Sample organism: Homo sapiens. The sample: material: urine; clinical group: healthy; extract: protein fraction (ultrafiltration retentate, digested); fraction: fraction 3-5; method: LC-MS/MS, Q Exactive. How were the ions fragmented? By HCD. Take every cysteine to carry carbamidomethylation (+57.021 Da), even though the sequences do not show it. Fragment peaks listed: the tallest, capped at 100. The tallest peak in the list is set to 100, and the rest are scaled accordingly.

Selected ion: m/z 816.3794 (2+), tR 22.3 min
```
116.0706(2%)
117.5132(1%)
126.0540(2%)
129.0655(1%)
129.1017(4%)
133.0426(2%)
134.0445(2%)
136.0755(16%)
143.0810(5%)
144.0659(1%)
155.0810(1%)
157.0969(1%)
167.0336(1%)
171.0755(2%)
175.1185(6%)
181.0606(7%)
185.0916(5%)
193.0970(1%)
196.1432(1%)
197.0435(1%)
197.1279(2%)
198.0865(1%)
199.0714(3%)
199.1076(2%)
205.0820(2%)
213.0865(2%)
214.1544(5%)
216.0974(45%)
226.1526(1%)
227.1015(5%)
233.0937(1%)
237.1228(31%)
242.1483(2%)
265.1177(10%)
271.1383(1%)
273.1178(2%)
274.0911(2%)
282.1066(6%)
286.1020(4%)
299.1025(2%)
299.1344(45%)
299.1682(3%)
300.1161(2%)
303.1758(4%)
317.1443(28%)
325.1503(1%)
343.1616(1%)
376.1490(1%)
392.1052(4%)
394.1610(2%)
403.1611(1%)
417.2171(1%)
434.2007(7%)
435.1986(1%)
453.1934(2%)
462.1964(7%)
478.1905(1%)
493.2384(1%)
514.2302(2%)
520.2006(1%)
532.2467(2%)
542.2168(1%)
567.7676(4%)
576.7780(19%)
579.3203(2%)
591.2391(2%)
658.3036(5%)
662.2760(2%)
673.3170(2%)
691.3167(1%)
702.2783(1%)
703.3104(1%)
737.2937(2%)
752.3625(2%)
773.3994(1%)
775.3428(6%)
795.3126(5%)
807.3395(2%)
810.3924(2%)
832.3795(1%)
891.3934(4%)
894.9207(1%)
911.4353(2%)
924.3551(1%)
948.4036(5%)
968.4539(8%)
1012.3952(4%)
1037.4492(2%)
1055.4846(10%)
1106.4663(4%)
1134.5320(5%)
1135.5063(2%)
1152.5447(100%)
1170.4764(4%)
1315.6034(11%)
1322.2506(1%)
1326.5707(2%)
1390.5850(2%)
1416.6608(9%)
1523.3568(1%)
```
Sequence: SQTYPSGTCAYIQR
Conf.: very strong
Not ruled out: none
Protein: Oxidized low-density lipoprotein receptor 1 (OLR1, P78380)
Protein positions: 235-248
Organism: Homo sapiens
Measured neutral mass: 1630.744 Da
Matched peaks:
175.1185,y1
303.1758,y2
579.3203,y4
810.3924,y6
911.4353,y7
968.4539,y8
1055.4846,y9
1152.5447,y10
576.7780,y10++
1315.6034,y11
658.3036,y11++
1416.6608,y12
216.0974,b2
317.1443,b3
1134.5320,y10-H2O
1135.5063,y10-NH3
567.7676,y10-H2O++
198.0865,b2-H2O
199.0714,b2-NH3
299.1344,b3-H2O
300.1161,b3-NH3
462.1964,b4-H2O
703.3104,b7-H2O
157.0969,internal PS-CO
185.0916,internal PS
214.1544,internal IQ-CO
237.1228,internal TY-CO
242.1483,internal IQ
265.1177,internal TY
343.1616,internal PSGT
133.0426,imm C(cam)
136.0755,imm Y